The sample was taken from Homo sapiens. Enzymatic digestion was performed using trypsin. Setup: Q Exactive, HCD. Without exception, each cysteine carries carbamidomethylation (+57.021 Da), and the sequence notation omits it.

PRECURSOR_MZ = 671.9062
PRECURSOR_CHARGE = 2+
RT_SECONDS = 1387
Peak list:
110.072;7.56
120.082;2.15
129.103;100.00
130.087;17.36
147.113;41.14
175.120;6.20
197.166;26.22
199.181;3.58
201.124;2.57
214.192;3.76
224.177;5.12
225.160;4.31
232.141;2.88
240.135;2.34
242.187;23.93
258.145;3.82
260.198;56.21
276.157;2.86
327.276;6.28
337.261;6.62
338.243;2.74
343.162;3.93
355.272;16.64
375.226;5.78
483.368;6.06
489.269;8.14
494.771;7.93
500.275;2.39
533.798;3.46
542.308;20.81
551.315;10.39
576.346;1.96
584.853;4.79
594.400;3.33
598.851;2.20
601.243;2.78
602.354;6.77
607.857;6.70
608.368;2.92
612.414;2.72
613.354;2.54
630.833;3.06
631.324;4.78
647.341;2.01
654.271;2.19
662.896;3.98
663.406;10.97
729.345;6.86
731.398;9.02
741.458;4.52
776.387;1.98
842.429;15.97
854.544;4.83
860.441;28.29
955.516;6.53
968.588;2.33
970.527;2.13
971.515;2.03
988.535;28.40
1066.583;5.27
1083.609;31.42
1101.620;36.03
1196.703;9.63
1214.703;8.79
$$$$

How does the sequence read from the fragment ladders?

The 2+ precursor at m/z 671.9062 corresponds to a neutral mass of 1341.798 Da.

y series, C-terminal end first, starting from the mass of water plus a proton (19.018):
y1 147.113: +128.095 = K
y2 260.198: +113.085 = L/I
y3 375.226: +115.028 = D
y4 489.269: +114.043 = N
y5 602.354: +113.085 = L/I
y6 731.398: +129.044 = E
y7 860.441: +129.043 = E
y8 988.535: +128.094 = K
y9 1101.620: +113.085 = L/I
y10 1214.703: +113.083 = L/I
The last y ion falls 128.10 short of MH+, which corresponds to K

b-ion ladder, read starting at the N-terminus, from a single proton (1.007):
b2 242.187: +241.180 = a gap that fits K + L/I (order open)
b3 355.272: +113.085 = L/I
b4 483.368: +128.096 = K
b5 612.414: +129.046 = E
b6 741.458: +129.044 = E
b7 854.544: +113.086 = L/I
b8 968.588: +114.044 = N
b9 1083.609: +115.021 = D
b10 1196.703: +113.094 = L/I
Delta (MH+ - H2O - last b): 128.09 = K

We match the spectrum to KIIKEEINDIK, calculated mass 1341.787 Da. The masses do not tell L from I, so that choice is not read from the ladders.

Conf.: very high
Peak identities: y1 at 147.11, y2 at 260.20, y3 at 375.23, y4 at 489.27, y5 at 602.35, y6 at 731.40, y7 at 860.44, y8 at 988.54, y8++ at 494.77, y9 at 1101.62, y9++ at 551.32, y10 at 1214.70, y10++ at 607.86, b2 at 242.19, b3 at 355.27, b4 at 483.37, b5 at 612.41, b6 at 741.46, b7 at 854.54, b8 at 968.59, b9 at 1083.61, b9++ at 542.31, b10 at 1196.70, b10++ at 598.85, y1-H2O at 129.10, y1-NH3 at 130.09, y7-H2O at 842.43, y8-H2O at 970.53, y8-NH3 at 971.52, b2-H2O at 224.18, b2-NH3 at 225.16, b3-H2O at 337.26, b3-NH3 at 338.24, b5-H2O at 594.40, b9-NH3 at 1066.58, b9-NH3++ at 533.80, a2 at 214.19, a3 at 327.28, precursor-H2O++ at 662.90, internal KE-H2O at 240.14, internal KE at 258.15, internal IND at 343.16, internal IKEE at 500.28